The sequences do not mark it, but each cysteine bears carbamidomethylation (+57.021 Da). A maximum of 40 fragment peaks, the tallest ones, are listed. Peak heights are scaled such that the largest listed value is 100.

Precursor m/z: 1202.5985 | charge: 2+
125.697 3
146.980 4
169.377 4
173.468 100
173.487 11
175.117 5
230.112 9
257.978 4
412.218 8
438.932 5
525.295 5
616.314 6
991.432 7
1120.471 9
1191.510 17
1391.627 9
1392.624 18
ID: SAALSLLEDISIAETNCPWGTR
Certainty: 0.90
Modifications: only the fixed ones
Formula: C103H166N28O36S
Calculated monoisotopic mass: 2403.1740 Da
Bonds covered: 7 of 21
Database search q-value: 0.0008
Order taken from the database: S1-A3, L4-I10, S11-I12, T15-C17, P18-T21
Peak identities: y10 (1191.510); b3 (230.112); y9 (1120.471); y12 (1391.627); b5-H2O (412.218); y8 (991.432); y5 (616.314); y1 (175.117); b6-H2O (525.295)

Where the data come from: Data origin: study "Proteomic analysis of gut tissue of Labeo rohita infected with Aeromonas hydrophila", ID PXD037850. Sample organism: Labeo rohita. Sample details: material: intestine tissue; treatment: vehicle (PBS injection); time: 48 hours post infection. Cleaved with trypsin. Mass spectrometer: Orbitrap Fusion. Fragmentation method: HCD.